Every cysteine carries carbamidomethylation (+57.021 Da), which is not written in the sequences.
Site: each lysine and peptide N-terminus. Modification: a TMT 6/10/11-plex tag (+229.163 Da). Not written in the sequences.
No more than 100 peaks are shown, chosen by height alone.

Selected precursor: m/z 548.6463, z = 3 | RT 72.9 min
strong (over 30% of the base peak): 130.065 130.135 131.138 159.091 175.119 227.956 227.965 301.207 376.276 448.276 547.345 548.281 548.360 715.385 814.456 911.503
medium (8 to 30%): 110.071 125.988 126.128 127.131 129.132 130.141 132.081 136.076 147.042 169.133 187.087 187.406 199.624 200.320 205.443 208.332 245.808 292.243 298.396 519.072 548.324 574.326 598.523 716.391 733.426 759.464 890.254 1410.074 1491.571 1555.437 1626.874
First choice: AFVWPVGQQVQR
Chance of being right: 99%
Runners-up: none
Modified residues: only the fixed ones | Chemical formula: C74[13C]4H119N20[15N]O18 | Theoretical neutral mass: 1642.9147 Da | Precursor error: +1.5 ppm | Matched intensity: 42% | Cleavages seen: 6 of 11 | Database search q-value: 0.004 | From protein: Flotillin-1 (Flo1, O61491) | Taxon: Drosophila melanogaster | Precursor neutral mass: 1642.917 Da
Assigned peaks: 175.119 y1, 715.385 y6, 814.456 y7, 911.503 y8, 301.207 b1, 448.276 b2, 733.426 b4, 159.091 W immonium, 126.128 reporter ion, 127.131 reporter ion, 129.132 reporter ion, 130.135 reporter ion, 130.141 reporter ion, 131.138 reporter ion, 716.391 y6 isotope

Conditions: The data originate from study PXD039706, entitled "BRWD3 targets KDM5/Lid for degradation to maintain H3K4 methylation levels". The sample originates from Drosophila melanogaster. Experimental condition: material: embryos; time: 18-24 h after egg laying; extract: anti-HA immunoprecipitation; mixed conditions: BRWD3-HA IP and Oregon-R control IP, 3 replicates each. Digestion protease: trypsin. Fragmentation by HCD; spectra measured on Orbitrap Fusion.